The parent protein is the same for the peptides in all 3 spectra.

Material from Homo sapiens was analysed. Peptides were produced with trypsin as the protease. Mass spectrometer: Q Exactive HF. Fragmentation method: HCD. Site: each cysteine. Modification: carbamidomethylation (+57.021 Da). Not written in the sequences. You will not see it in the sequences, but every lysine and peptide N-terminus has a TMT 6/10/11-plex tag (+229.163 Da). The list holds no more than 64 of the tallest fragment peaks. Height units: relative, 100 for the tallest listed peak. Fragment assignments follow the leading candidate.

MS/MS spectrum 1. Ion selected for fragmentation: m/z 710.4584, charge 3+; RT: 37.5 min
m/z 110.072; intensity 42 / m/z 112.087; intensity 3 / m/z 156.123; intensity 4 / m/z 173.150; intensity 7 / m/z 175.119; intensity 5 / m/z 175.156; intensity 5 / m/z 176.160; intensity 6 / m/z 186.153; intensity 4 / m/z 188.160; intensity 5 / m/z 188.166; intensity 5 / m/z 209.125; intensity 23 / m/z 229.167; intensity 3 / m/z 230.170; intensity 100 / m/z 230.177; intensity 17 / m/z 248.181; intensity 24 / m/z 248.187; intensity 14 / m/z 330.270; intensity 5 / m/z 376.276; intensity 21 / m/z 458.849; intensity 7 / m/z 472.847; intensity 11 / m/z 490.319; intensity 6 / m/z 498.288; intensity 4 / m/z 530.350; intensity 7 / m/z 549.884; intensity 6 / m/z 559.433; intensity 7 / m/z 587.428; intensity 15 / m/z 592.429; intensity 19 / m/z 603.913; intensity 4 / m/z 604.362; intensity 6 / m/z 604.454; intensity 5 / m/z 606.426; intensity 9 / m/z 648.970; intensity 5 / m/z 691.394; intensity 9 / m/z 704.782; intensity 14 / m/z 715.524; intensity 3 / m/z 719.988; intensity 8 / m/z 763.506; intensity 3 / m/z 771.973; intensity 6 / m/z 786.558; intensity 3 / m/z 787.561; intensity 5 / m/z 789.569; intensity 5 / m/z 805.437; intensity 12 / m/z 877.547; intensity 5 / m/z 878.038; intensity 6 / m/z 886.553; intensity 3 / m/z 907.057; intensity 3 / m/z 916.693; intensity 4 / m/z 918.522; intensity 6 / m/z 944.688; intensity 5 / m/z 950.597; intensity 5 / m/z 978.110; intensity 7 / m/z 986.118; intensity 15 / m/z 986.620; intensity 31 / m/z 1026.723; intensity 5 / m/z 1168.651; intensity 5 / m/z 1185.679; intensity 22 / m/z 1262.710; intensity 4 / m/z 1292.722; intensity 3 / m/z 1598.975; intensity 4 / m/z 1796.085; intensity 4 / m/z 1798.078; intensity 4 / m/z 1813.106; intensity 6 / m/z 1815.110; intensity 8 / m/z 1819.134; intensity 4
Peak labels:
| m/z | ion |
|---|---|
| 230.170 | whole tag |
| 1185.679 | y9 |
| 376.276 | y1 |
| 587.428 | b1 |
| 704.782 | precursor-NH3^3 |
| 805.437 | y5 |
| 472.847 | b2^2 |
| 606.426 | b5^2 |
| 691.394 | y4 |
| 719.988 | b7^2 |
| 559.433 | a1 |
| 604.362 | y3 |
| 490.319 | y2 |
| 918.522 | y6 |
| 549.884 | b4^2 |
| 771.973 | y10^2 |
| 1168.651 | y9-NH3 |
| 877.547 | b10^2 |
| 944.688 | b2 |
| 916.693 | a2 |
| 763.506 | b8^2 |
Call: KKPGLLNSNNK [high]

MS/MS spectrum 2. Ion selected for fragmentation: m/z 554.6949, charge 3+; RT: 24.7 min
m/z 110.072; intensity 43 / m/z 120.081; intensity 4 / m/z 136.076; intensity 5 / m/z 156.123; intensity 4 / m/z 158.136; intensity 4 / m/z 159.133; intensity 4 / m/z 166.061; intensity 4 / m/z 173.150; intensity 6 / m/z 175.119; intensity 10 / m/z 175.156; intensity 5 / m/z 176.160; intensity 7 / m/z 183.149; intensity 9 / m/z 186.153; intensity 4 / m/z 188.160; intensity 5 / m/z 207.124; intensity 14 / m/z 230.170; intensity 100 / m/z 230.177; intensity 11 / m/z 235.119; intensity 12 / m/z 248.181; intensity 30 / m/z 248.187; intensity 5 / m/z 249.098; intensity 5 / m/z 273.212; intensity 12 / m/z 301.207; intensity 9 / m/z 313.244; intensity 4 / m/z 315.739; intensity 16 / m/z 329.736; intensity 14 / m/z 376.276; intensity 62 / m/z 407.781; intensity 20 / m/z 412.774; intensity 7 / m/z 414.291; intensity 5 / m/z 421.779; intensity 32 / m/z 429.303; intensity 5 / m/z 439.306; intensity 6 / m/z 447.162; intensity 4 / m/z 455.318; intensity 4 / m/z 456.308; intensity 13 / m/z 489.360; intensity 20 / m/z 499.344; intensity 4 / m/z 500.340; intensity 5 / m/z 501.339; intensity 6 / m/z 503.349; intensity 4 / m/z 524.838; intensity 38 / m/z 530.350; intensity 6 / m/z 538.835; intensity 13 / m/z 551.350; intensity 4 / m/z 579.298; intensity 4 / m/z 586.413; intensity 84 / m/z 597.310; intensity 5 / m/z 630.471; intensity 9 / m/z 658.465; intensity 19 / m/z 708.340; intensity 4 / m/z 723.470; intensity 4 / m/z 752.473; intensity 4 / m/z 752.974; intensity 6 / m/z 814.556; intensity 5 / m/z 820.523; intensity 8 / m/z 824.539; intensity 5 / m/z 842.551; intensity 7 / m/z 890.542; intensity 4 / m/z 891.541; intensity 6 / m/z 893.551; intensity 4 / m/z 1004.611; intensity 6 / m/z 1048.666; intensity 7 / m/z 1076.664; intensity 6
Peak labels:
| m/z | ion |
|---|---|
| 230.170 | whole tag |
| 586.413 | y3 |
| 376.276 | y1 |
| 110.072 | immonium H |
| 421.779 | b4^2 |
| 489.360 | y2 |
| 658.465 | b2 |
| 207.124 | int PH-CO |
| 329.736 | b2^2 |
| 538.835 | b6^2 |
| 235.119 | int PH |
| 273.212 | a1 |
| 301.207 | b1 |
| 630.471 | a2 |
| 820.523 | y5 |
| 842.551 | b4 |
| 412.774 | b4-H2O^2 |
| 1048.666 | a6 |
| 1004.611 | y7 |
| 1076.664 | b6 |
| 824.539 | b4-H2O |
| 814.556 | a4 |
| 723.470 | y4 |
| 455.318 | int KP |
Call: AKPSPHPIK [high]

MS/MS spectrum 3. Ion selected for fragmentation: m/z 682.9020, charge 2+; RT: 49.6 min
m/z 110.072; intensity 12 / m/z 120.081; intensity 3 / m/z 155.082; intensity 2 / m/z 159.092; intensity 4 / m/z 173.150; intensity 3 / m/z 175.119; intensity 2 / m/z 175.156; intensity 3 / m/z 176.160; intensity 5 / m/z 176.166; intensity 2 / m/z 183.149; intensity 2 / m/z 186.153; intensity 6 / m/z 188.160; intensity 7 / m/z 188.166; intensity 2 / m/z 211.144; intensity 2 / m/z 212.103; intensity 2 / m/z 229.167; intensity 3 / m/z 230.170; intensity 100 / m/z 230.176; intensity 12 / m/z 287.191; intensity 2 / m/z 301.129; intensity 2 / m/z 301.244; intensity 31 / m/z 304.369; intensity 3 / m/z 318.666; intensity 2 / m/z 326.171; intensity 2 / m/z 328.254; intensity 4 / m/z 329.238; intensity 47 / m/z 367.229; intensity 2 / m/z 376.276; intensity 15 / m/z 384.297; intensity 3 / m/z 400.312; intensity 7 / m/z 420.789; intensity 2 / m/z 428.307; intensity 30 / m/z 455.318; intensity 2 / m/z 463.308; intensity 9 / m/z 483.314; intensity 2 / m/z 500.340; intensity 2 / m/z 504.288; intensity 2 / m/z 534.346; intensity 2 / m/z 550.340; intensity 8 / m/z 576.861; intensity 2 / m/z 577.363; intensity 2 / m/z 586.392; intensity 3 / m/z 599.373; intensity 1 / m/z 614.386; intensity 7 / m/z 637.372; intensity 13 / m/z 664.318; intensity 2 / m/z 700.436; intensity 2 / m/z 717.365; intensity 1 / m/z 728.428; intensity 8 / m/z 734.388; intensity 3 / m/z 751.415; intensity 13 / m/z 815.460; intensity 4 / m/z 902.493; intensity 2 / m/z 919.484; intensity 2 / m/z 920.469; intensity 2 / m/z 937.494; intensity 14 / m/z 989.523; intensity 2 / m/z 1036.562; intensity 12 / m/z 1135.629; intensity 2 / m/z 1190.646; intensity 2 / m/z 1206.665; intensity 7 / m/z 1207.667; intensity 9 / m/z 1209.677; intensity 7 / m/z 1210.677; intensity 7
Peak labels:
| m/z | ion |
|---|---|
| 230.170 | whole tag |
| 329.238 | b1 |
| 301.244 | a1 |
| 428.307 | b2 |
| 376.276 | y1 |
| 937.494 | y6 |
| 637.372 | y4 |
| 751.415 | y5 |
| 1036.562 | y7 |
| 463.308 | y2 |
| 550.340 | y3 |
| 728.428 | b4 |
| 400.312 | a2 |
| 614.386 | b3 |
| 159.092 | immonium W |
| 815.460 | b5 |
| 734.388 | y5-NH3 |
| 586.392 | a3 |
| 301.129 | int WN |
| 700.436 | a4 |
| 902.493 | b6 |
| 920.469 | y6-NH3 |
| 919.484 | y6-H2O |
| 989.523 | b7 |
Call: VVWNSSSK [high]

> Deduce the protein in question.
MYND-type zinc finger-containing chromatin reader ZMYND8 (ZMYND8, Q9ULU4).

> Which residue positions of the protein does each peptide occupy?
KKPGLLNSNNK (46-56), AKPSPHPIK (679-687), VVWNSSSK (817-824).

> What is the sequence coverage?
A total of 28 of 1186 residues (2%).